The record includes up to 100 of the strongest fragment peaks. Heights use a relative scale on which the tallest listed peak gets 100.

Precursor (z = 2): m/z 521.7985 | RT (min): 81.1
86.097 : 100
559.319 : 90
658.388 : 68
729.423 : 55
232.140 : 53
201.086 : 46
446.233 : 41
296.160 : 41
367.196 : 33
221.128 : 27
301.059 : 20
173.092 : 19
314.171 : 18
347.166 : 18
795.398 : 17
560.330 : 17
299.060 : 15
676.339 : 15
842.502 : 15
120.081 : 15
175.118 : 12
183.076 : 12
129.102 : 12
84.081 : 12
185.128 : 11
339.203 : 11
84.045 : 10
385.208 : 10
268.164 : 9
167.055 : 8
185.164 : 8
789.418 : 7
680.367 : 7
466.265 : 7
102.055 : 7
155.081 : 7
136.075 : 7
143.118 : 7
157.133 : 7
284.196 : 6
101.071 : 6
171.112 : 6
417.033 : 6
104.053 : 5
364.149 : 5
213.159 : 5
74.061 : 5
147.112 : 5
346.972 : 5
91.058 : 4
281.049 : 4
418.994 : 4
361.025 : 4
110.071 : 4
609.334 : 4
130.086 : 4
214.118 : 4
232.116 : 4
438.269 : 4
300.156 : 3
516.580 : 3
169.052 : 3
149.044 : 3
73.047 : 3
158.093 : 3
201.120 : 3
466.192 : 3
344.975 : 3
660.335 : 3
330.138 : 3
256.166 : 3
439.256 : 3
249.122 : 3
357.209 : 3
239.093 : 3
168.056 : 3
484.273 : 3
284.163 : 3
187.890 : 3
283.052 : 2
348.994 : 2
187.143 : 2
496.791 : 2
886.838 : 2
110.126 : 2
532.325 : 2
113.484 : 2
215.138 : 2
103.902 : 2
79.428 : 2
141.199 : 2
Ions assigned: 175.118 = y1; 232.140 = y2; 347.166 = y3; 446.233 = y4; 559.319 = y5; 658.388 = y6; 729.423 = y7; 842.502 = y8; 201.086 = b2; 314.171 = b3; 385.208 = b4; 484.273 = b5; 158.093 = y1-NH3; 330.138 = y3-NH3; 183.076 = b2-H2O; 296.160 = b3-H2O; 367.196 = b4-H2O; 466.265 = b5-H2O; 102.055 = a1; 173.092 = a2; 357.209 = a4; 143.118 = int(AV-CO); 157.133 = int(AL-CO); 171.112 = int(AV); 185.128 = int(AL); 185.164 = int(VL-CO); 213.159 = int(VL); 256.166 = int(ALA); 284.196 = int(LAV); 84.045 = imm. E-H2O; 86.097 = imm. L/I
Matches:
#1 EALAVLVDGR: 99%
Mods: none
Formula: C45H79N13O15
Matched intensity: 67%
Bonds covered: 8 of 9
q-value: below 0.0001
Protein match: UvrABC system protein A (uvrA, A0ABM5M1K5)
Location: 417-426
Species: Bacillus atrophaeus
Residues the ladder does not order: E1-A2

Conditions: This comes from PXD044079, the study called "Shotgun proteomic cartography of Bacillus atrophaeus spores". The sample originates from Bacillus atrophaeus ATCC 9372. Conditions of this sample: strain: ATCC 9372; material: spores; extract: SDS-PAGE single band, trypsin digest. The protease used was trypsin. The instrument in this experiment was Q Exactive HF.